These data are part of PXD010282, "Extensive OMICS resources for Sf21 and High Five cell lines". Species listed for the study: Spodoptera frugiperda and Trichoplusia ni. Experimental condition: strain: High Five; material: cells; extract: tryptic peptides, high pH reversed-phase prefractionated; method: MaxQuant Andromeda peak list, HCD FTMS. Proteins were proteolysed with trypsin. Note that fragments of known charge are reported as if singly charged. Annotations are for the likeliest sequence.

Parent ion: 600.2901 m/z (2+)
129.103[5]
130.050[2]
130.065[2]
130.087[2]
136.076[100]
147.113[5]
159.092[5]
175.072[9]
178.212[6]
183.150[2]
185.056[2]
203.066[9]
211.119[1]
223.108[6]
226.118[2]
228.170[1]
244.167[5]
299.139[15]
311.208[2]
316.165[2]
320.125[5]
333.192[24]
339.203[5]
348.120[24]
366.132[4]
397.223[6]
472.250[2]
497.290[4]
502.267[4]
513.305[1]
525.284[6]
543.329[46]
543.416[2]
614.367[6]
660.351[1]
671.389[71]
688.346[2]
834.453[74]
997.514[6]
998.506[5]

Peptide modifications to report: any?
No.

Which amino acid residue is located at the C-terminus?
Lysine, K.

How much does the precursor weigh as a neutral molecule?
From (m/z − 1.00728) × 2 we get 1198.566 Da.

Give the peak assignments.
y1	147.113
y2	333.192
y4	543.329
y5	614.367
y6	671.389
y7	834.453
y8	997.514
b2	203.066
b3	366.132
y1-H2O	129.103
y1-NH3	130.087
y2-NH3	316.165
b2-H2O	185.056
b3-H2O	348.120
a2	175.072
GAP internal	226.118
GAPL internal	339.203
PLW internal	397.223
imm(Y)	136.076
imm(W)	159.092

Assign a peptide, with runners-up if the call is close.
DSYYGAPLWK
How sure: 0.99

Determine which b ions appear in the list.
b2 and b3.

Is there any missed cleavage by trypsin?
Missed sites: 0.